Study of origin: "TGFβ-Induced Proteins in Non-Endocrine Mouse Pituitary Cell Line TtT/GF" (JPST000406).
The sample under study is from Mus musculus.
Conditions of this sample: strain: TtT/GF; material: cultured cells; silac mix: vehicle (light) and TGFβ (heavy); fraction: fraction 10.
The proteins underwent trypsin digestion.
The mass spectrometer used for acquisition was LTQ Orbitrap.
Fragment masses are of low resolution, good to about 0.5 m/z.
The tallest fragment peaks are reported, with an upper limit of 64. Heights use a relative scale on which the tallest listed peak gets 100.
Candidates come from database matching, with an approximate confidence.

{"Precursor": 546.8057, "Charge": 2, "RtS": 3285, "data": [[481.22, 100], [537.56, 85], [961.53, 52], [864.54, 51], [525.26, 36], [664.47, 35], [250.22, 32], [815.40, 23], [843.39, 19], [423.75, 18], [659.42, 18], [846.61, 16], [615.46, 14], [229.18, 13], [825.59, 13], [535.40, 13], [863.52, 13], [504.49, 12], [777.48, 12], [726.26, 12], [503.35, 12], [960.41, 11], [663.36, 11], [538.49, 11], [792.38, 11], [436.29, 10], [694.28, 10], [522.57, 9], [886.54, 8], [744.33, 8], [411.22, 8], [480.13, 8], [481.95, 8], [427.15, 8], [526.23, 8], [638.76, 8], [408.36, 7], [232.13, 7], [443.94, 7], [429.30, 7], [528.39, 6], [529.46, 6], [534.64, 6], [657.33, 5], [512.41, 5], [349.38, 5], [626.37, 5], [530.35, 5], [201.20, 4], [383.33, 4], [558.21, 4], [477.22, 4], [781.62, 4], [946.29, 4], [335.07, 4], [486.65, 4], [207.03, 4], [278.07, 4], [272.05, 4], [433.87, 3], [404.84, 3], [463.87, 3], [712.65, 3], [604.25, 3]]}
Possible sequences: {"MPSLEVSVPK(+6)": "99%"}
Modifications: a heavy SILAC label on K10
Error: -2.2 ppm
Neutral mass: 1091.597 Da
Assigned peaks: a2 (201.20) | b2 (229.18) | y2-H2O (232.13) | y2 (250.22) | y3 (349.38) | b4-H2O (411.22) | y8-H2O^2 (423.75) | b4 (429.30) | y4 (436.29) | y9^2 (481.22) | y5 (535.40) | prec-H2O^2 (537.56) | b5 (558.21) | b6 (657.33) | y6 (664.47) | b7 (744.33) | y7 (777.48) | b8 (843.39) | y8-H2O (846.61) | y8 (864.54) | y9 (961.53)